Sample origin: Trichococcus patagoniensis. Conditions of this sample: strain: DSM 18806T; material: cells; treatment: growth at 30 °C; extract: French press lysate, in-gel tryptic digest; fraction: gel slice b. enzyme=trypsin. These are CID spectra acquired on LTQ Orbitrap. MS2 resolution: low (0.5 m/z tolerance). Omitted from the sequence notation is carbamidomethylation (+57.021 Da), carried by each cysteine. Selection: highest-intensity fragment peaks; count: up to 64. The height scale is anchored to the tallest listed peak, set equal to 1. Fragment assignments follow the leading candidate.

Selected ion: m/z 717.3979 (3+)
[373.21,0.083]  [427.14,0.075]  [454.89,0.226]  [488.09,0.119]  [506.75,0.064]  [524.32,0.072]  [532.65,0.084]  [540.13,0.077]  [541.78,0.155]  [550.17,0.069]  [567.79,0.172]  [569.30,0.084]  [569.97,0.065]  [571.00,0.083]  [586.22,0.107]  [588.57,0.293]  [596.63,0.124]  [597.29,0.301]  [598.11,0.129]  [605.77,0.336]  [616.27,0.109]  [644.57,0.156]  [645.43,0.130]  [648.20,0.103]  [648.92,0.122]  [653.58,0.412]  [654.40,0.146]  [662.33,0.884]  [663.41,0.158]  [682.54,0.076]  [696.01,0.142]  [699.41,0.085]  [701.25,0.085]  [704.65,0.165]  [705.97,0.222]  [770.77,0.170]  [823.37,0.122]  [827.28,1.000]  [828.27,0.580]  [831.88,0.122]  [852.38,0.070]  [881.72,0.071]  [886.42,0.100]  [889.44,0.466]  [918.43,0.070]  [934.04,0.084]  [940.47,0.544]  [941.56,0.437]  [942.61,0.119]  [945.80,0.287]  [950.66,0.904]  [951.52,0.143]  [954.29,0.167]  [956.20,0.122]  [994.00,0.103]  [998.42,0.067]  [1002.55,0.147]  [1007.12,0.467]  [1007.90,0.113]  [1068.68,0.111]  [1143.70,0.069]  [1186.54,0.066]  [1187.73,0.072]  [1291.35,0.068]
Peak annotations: y3 (373.21) | y4 (488.09) | y7 (827.28) | y8 (940.47) | y9 (1068.68) | y15++ (886.42) | y16++ (950.66) | y17++ (1007.12) | b7 (823.37) | b8 (954.29) | b9++ (541.78) | b10++ (605.77) | b11++ (662.33) | b14++ (831.88) | b15++ (889.44) | b16++ (945.80) | b17++ (1002.55) | b9-H2O++ (532.65) | b10-H2O++ (596.63) | y7 isotope (828.27)
Suggested sequence: HLEDKSIMQQIIPEDLLK - high
PTMs: none | Formula: C95H160N24O30S | Monoisotopic mass: 2149.1453 Da | Precursor error: +12.4 ppm | Bond coverage: 12 of 17 | Protein match: ATP-dependent Clp protease ATP-binding subunit ClpX (clpX, A0A2T5ILN0) | Position in protein: 275-292 | Organism: Trichococcus patagoniensis